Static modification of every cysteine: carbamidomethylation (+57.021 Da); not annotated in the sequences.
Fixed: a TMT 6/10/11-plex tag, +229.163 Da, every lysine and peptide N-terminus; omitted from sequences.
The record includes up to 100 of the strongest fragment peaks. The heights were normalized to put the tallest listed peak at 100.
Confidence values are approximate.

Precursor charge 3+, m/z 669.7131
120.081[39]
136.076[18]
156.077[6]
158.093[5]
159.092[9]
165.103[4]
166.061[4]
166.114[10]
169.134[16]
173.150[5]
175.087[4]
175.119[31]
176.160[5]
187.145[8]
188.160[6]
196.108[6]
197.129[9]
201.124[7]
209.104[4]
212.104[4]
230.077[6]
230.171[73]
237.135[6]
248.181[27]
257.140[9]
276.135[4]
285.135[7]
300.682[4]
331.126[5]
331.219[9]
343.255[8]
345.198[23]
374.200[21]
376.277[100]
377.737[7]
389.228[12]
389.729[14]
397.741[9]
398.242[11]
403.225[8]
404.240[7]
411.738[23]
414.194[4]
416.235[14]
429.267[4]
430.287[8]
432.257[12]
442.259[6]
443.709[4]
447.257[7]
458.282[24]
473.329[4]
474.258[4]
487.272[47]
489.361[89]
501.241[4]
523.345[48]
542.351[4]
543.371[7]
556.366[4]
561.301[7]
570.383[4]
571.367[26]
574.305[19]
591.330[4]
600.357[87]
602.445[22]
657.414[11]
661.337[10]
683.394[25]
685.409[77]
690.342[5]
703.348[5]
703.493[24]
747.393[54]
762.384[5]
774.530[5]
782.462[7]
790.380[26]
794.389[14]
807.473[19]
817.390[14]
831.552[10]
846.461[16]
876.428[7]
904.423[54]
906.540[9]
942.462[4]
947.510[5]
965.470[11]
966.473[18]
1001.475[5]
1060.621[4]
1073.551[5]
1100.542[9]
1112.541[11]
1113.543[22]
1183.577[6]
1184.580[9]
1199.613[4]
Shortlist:
#1 DAALM[+15.9949]VTNDGATILK | 0.99
Chemical formula: C81[13C]8H153N19[15N]2O28S
Theoretical neutral mass: 2006.1124 Da
Mass error: +2.5 ppm
Intensity explained: 39%
Source protein: T-complex protein 1 subunit beta (Cct2, P80314)
Precursor neutral mass: 2006.117 Da
Residues whose order the peaks leave open: N8-D9
Labelled peaks: 230.171 = cleaved tag | 331.126 = int TND | 345.198 = b1+ | 376.277 = y1+ | 416.235 = b2+ | 487.272 = b3+ | 489.361 = y2+ | 600.357 = b4+ | 602.445 = y3+ | 683.394 = b5-CH4SO+ | 703.493 = y4+ | 747.393 = b5+ | 774.530 = y5+ | 782.462 = b6-CH4SO+ | 831.552 = y6+ | 846.461 = b6+ | 947.510 = b7+ | 1060.621 = y8+

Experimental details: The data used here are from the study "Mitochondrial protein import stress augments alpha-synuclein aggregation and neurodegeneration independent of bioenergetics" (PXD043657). The analysed material came from Mus musculus. Triton X-100 insoluble spinal cord fraction, EasyPep trypsin/Lys-C digestion, TMT labelling, pooled, high-pH reversed-phase fractionation into 8 fractions, 135 min nanoLC gradient, Orbitrap Fusion Lumos, MS2 at 50k resolution. Recorded for this sample: material: spinal cord, Triton X-100 insoluble fraction; extract: 0.5% Triton X-100 insoluble fraction. Protease for the digest: trypsin. The instrument in this experiment was Orbitrap Fusion Lumos.